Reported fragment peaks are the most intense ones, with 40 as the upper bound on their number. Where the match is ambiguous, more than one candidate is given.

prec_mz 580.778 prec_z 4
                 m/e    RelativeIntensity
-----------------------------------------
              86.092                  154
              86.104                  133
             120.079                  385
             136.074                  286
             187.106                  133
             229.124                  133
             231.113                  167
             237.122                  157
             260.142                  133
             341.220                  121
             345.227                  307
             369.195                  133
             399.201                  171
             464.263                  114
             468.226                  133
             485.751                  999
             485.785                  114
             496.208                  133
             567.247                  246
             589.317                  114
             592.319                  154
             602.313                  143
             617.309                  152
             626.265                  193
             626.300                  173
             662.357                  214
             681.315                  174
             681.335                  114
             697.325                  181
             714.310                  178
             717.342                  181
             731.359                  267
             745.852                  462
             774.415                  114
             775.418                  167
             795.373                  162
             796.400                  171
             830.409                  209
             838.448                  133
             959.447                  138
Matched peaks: 345.227 y3, 602.313 y6, 717.342 y7, 485.751 y9^2+, 681.335 y12^2+, 745.852 y13^2+, 795.373 y14^2+, 731.359 b7, 830.409 b8, 959.447 b9, 496.208 b5-NH3, 567.247 b6-NH3, 714.310 b7-NH3, 399.201 int PPGF, 120.079 F immonium
Leading candidate: NPPGFAFVEFEDPRDAADAVR (very likely)
PTMs: none
Theoretical neutral mass: 2319.0920 Da
Share of listed intensity explained: 52%
Protein's organism: Homo sapiens
Observed mass: 2319.083 Da
Order taken from the database: N1-F7, F10-D12, P13-R14, A16-D18, A19-R21

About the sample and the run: Organism(s): Homo sapiens. Experimental condition: strain: induced pluripotent stem cell line 606A1, passage 46; material: cell lysate. The proteins had been digested by trypsin. Spectra were acquired on TripleTOF 5600.